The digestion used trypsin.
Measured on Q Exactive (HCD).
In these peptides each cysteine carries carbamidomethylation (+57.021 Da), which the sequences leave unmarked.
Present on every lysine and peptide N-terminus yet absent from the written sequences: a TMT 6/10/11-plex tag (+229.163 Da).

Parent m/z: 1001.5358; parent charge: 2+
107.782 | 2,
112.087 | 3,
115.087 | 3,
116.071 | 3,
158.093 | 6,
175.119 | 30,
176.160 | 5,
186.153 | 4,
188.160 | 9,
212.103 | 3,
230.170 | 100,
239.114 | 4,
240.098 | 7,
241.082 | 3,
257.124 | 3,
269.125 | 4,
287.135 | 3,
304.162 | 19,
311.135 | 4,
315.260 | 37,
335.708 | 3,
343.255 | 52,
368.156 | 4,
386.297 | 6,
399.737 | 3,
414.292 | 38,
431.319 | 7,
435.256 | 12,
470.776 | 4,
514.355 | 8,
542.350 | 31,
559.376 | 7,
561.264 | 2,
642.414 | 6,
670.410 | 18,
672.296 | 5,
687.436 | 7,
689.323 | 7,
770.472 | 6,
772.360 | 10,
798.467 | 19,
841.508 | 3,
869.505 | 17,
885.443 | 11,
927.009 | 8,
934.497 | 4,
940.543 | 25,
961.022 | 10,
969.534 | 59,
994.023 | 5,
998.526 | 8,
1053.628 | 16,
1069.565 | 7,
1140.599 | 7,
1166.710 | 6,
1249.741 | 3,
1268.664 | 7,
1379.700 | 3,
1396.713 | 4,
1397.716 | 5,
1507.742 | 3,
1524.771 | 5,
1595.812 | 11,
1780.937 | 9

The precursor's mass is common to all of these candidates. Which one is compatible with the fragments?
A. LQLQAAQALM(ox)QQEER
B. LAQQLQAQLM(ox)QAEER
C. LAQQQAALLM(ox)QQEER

Option: C; peptide: LAQQQAALLM(ox)QQEER.

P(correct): 99%
Fragment matches: 230.170: intact tag, 969.534: parent-CH4SO 2+, 343.255: b1, 414.292: b2, 315.260: a1, 542.350: b3, 175.119: y1, 940.543: b7, 304.162: y2, 798.467: b5, 670.410: b4, 869.505: b6, 1053.628: b8, 885.443: y7-CH4SO, 1595.812: y14-CH4SO, 772.360: y6-CH4SO, 514.355: a3, 998.526: y8-CH4SO, 1140.599: y10-CH4SO, 1069.565: y9-CH4SO, 1268.664: y11-CH4SO, 689.323: y5, 386.297: a2, 1166.710: b9, 158.093: y1-NH3, 770.472: a5, 642.414: a4, 1397.716: y12-CH4SO isotope, 672.296: y5-NH3, 1524.771: y13-CH4SO, 1396.713: y12-CH4SO, 112.087: immonium R-NH3, 841.508: a6, 287.135: y2-NH3, 257.124: int QQ, 1249.741: b10-CH4SO, 561.264: y4